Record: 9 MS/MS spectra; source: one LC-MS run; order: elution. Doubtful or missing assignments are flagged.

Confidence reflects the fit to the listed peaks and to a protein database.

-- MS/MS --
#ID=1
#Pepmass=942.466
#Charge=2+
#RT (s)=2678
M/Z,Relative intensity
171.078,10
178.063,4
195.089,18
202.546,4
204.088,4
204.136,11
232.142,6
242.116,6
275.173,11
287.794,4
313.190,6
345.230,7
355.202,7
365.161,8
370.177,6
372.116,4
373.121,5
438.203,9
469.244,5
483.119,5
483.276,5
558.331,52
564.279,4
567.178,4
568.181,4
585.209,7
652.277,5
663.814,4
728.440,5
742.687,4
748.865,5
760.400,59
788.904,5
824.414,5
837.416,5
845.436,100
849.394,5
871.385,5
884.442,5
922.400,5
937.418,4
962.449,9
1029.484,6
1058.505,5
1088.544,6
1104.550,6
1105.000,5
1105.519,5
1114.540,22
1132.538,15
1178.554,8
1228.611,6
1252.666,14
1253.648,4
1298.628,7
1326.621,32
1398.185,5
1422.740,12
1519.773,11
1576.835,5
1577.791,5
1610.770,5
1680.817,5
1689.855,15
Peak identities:
- y2 +GK, 204.136
- y3 +A, 275.173
- y6 +P[Oxidation]GL, 558.331
- y8 +GL, 728.440
- y13, 1252.666
- y15 +P[Oxidation]G, 1422.740
- y16^2 +P, 760.400
- y17^2 +G, 788.904
- y18 +P[Oxidation], 1689.855
- y18^2, 845.436
- b2 +GH, 195.089
- b4 +P[Oxidation]G, 365.161
- b14, 1326.621
- b14^2, 663.814
- b18, 1680.817
- a14, 1298.628
- P[Oxidation]G internal, 171.078
- P[Oxidation]GLA internal, 355.202
- P[Oxidation]GPP[Oxidation]G internal, 438.203
Best hit: GHP[Oxidation]GPP[Oxidation]GPP[Oxidation]GEQGLP[Oxidation]GLAGK (35%)

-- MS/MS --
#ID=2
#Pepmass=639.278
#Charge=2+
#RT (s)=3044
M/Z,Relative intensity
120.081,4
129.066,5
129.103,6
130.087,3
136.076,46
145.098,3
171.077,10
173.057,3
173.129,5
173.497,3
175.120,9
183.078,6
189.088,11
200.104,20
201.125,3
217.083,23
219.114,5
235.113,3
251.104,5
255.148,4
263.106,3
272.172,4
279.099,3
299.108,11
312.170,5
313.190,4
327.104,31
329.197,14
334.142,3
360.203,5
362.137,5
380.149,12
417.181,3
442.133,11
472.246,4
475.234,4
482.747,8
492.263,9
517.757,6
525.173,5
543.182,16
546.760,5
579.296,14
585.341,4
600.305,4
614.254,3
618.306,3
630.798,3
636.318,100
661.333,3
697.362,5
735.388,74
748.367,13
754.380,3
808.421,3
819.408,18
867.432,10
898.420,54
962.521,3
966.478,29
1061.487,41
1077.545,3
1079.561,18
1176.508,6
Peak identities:
- y1 +R, 175.120
- y2 +P, 272.172
- y3 +G, 329.197
- y4 +Y, 492.263
- y5 +S, 579.296
- y6 +G, 636.318
- y7 +V, 735.388
- y8 +M[Dioxidation], 898.420
- y9 +Y, 1061.487
- y10 +D, 1176.508
- b2 +TD, 217.083
- b3 +Y, 380.149
- b4 +M[Dioxidation], 543.182
- y2-NH3, 255.148
- y3-NH3, 312.170
- y4-NH3, 475.234
- y6-H2O, 618.306
- b3-H2O, 362.137
- b4-H2O, 525.173
- a2, 189.088
- SY internal, 251.104
- DY internal, 279.099
- YM[Dioxidation]-CO internal, 299.108
- YM[Dioxidation] internal, 327.104
- DYM[Dioxidation] internal, 442.133
- immonium Y, 136.076
Best hit: TDYM[Dioxidation]VGSYGPR (90%)

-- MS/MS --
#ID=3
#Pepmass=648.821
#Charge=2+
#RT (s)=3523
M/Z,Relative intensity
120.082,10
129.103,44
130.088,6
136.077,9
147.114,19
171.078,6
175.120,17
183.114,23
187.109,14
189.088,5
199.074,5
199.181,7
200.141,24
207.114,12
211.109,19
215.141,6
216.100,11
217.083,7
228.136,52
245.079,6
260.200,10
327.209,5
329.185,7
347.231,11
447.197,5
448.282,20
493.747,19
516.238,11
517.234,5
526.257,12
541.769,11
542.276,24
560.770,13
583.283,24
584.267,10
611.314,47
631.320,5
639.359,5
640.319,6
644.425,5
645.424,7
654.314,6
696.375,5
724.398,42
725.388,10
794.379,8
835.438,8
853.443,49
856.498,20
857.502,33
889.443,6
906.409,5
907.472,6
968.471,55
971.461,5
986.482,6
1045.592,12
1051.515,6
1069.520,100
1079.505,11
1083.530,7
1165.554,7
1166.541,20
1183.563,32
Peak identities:
- y1 +K, 147.114
- y2 +L, 260.200
- y3 +S, 347.231
- y4 +T, 448.282
- y5 +M[Dioxidation], 611.314
- y6 +I, 724.398
- y7 +E, 853.443
- y8 +D, 968.471
- y9 +T, 1069.520
- y10 +N, 1183.563
- b2 +IN, 228.136
- b3 +T, 329.185
- y1-H2O, 129.103
- y1-NH3, 130.088
- y7-H2O, 835.438
- y9-H2O, 1051.515
- y9-H2O^2, 526.257
- y10-H2O, 1165.554
- y10-NH3, 1166.541
- y10-H2O^2, 583.283
- b2-NH3, 211.109
- a2, 200.141
- precursor-NH3^2, 640.319
- TS-H2O internal, 171.078
- TS internal, 189.088
- TD-H2O internal, 199.074
- NT internal, 216.100
- TD internal, 217.083
- DE internal, 245.079
Best hit: INTDEIM[Dioxidation]TSLK (90%)

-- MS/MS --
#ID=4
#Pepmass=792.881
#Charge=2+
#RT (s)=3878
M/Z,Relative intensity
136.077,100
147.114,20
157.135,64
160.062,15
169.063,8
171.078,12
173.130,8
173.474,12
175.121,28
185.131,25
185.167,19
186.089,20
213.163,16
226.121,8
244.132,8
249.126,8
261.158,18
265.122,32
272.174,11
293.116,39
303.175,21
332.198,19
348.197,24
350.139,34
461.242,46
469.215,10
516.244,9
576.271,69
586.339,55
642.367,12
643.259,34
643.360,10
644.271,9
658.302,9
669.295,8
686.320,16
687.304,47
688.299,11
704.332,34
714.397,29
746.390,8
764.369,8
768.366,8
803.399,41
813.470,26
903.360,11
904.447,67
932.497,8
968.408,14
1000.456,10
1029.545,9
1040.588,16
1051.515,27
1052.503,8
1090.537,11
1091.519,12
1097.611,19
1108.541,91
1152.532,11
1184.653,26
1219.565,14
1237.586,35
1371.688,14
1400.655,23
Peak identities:
- y1 +K, 147.114
- y2 +N, 261.158
- y3 +A, 332.198
- y4 +E, 461.242
- y5 +N[Deamidated], 576.271
- y6 +Q, 704.332
- y7 +V, 803.399
- y8 +T, 904.447
- y9 +F, 1051.515
- y10 +G, 1108.541
- y11 +E, 1237.586
- y12 +Y, 1400.655
- b2 +AI, 185.131
- b3 +Y, 348.197
- y2-NH3, 244.132
- y6-H2O, 686.320
- y6-NH3, 687.304
- y10-H2O, 1090.537
- y10-NH3, 1091.519
- y11-H2O, 1219.565
- b5-H2O, 516.244
- b7-H2O, 764.369
- a2, 157.135
- AN internal, 186.089
- FT internal, 249.126
- YE-CO internal, 265.122
- YE internal, 293.116
- YEG internal, 350.139
- immonium Y, 136.077
Best hit: AIYEGFTVQN[Deamidated]EANK (99%)

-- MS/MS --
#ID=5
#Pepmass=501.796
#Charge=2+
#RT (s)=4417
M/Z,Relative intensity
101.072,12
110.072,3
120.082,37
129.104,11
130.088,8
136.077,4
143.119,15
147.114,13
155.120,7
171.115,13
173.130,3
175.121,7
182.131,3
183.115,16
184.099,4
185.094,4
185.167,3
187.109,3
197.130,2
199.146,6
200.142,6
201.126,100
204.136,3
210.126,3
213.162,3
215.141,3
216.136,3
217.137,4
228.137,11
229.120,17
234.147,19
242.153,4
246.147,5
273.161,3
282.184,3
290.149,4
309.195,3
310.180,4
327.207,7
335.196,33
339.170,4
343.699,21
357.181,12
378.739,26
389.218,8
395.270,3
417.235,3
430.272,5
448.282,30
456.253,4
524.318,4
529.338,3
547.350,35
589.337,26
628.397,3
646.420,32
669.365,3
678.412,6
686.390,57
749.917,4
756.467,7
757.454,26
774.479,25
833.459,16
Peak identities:
- y1 +K, 147.114
- y2 +S, 234.147
- y3 +T, 335.196
- y4 +L, 448.282
- y5 +V, 547.350
- y6 +V, 646.420
- y7 +Q, 774.479
- b2 +N[Deamidated]L, 229.120
- b3 +Q, 357.181
- b4 +V, 456.253
- y1-H2O, 129.104
- y1-NH3, 130.088
- y2-H2O, 216.136
- y4-H2O, 430.272
- y5-H2O, 529.338
- y7-H2O, 756.467
- y7-NH3, 757.454
- y7-H2O^2, 378.739
- b3-H2O, 339.170
- a2, 201.126
- VL-CO internal, 185.167
- LT-H2O internal, 197.130
- VV internal, 199.146
- QV-CO internal, 200.142
- VL internal, 213.162
- LT internal, 215.141
- QV internal, 228.137
- LQ internal, 242.153
- QVV internal, 327.207
- immonium Q, 101.072
Best hit: N[Deamidated]LQVVLTSK (99%)

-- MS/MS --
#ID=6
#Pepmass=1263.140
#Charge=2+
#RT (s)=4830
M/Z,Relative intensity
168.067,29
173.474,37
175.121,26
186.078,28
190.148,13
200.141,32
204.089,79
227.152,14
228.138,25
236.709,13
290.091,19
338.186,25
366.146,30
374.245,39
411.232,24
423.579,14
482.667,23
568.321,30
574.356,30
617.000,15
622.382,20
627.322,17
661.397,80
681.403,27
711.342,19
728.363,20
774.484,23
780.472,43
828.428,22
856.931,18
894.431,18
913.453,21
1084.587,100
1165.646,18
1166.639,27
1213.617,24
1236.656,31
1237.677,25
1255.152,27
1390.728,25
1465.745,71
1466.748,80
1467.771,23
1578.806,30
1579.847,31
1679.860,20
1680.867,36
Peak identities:
- y3 +NIK, 374.245
- y5 +TV, 574.356
- y6 +S, 661.397
- y7 +L, 774.484
- y10 +NNY, 1165.646
- y11 +A, 1236.656
- y13 +NN[Deamidated], 1465.745
- y14 +L, 1578.806
- y15 +T, 1679.860
- b2 +QV, 228.138
- b4-NH3, 411.232
- b7-NH3, 728.363
- b8-H2O, 828.428
- a2, 200.141
- y13+i, 1466.748
- y15+i, 1680.867
Best hit: QVLSSETTTLNN[Deamidated]ANNYLSTVNIK (35%) / QVLSSETTTLN[Deamidated]NANNYLSTVNIK (25%) / QVLSSETTTLNNANN[Deamidated]YLSTVNIK (10%) / QVLSSETTTLNNAN[Deamidated]NYLSTVNIK (10%)
Localization is not certain.

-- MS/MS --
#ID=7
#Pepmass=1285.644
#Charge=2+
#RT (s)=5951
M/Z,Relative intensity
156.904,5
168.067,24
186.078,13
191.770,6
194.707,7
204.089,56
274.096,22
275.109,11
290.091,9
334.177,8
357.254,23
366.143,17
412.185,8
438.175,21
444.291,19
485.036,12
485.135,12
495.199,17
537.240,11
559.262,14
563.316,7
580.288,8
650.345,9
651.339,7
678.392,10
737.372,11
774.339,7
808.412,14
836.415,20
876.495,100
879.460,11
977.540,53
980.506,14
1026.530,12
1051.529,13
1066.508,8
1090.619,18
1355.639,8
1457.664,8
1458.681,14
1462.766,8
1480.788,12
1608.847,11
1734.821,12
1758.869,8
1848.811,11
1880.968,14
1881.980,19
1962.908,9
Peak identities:
- y3 +PLK, 357.254
- y4 +S, 444.291
- y6 +SF, 678.392
- y8 +PT, 876.495
- y9 +T, 977.540
- y10 +L, 1090.619
- y13 +NM[Dioxidation]L, 1480.788
- y14 +Q, 1608.847
- y17 +GSQ, 1880.968
- y13-H2O, 1462.766
- b4-H2O, 412.185
- b5-H2O, 559.262
- y17+i, 1881.980
Best hit: ESVNFLGSQQNM[Dioxidation]LLTPTSFSPLK (40%)

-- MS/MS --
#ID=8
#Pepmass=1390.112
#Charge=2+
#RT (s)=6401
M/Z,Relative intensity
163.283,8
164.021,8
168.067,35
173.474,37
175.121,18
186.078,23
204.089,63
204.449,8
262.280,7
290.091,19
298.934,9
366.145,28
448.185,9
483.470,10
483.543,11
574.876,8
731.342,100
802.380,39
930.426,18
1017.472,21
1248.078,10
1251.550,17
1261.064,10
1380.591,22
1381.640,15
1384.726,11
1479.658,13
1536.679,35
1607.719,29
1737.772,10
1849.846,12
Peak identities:
- y1 +R, 175.121
- y6, 731.342
- y7 +A, 802.380
- y9 +SQ, 1017.472
- y11 +M[Dioxidation]A, 1251.550
- y12 +E, 1380.591
- y13 +V, 1479.658
- y14 +G, 1536.679
- y15 +A, 1607.719
- y17 +LE, 1849.846
- b4, 448.185
Best hit: FGQDFSTFLEAGVEM[Dioxidation]ASQAPSQEDR (85%)

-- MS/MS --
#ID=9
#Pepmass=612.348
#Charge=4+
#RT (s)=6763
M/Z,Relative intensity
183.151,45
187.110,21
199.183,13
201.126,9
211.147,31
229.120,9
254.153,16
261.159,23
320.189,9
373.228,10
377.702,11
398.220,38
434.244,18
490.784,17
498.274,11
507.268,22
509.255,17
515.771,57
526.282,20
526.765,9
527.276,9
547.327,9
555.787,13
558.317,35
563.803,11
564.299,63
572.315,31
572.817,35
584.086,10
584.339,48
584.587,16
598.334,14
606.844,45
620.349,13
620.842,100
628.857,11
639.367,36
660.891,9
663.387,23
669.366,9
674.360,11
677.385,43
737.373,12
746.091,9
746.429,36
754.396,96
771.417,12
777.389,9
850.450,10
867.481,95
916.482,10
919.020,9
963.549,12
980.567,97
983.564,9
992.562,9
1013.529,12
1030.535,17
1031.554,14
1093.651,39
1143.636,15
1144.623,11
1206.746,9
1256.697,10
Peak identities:
- y2 +NK, 261.159
- y3 +H, 398.220
- y4 +Q, 526.282
- y5 +L, 639.367
- y5^2, 320.189
- y6 +D, 754.396
- y6^2, 377.702
- y7 +L, 867.481
- y7^2, 434.244
- y8 +L, 980.567
- y8^2, 490.784
- y9 +L, 1093.651
- y9^2, 547.327
- y10 +L, 1206.746
- y11^2 +N, 660.891
- y19^3, 746.091
- y20^4 +P, 584.086
- b2 +IP, 211.147
- b11^2, 620.842
- b12^2 +L, 677.385
- y4-NH3, 509.255
- y6-NH3, 737.373
- y7-NH3, 850.450
- y8-NH3, 963.549
- a2, 183.151
- LD-CO internal, 201.126
- LD internal, 229.120
- PGV internal, 254.153
- PGVFSK[Carboxymethyl] internal, 674.360
Best hit: IPPGVFSK[Carboxymethyl]LENLLLLDLQHNK (60%)

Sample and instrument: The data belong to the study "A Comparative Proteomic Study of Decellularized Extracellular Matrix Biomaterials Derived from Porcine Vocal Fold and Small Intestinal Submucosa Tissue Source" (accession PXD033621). Sample species: Sus scrofa. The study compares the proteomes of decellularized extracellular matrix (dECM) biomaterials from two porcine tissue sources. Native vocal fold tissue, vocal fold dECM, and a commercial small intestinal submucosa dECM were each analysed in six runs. Conditions of this sample: material: small intestinal submucosa; treatment: decellularized (commercial). The peptides come from proteins digested with trypsin. Mass spectrometer: Orbitrap Fusion.